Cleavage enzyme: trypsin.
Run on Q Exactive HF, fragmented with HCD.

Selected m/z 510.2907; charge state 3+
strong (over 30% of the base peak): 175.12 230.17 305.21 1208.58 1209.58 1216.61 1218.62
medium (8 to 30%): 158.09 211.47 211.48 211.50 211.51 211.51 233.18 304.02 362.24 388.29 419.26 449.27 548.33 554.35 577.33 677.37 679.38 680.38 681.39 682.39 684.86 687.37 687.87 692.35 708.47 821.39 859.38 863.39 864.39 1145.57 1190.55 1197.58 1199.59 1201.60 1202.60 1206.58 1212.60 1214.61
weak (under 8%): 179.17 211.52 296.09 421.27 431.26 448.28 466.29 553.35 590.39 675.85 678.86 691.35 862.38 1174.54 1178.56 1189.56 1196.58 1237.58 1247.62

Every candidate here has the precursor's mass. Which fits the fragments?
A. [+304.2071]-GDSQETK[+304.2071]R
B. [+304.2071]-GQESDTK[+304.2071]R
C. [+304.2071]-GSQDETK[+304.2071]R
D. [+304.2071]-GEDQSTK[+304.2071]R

Answer: C

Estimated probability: 99%
Fragment matches: 175.12 -> y1, 708.47 -> y3, 419.26 -> y4++, 362.24 -> b1, 449.27 -> b2, 577.33 -> b3, 692.35 -> b4, 821.39 -> b5, 158.09 -> y1-NH3, 590.39 -> y2-NH3, 431.26 -> b2-H2O, 421.27 -> a2, 305.21 -> intact tag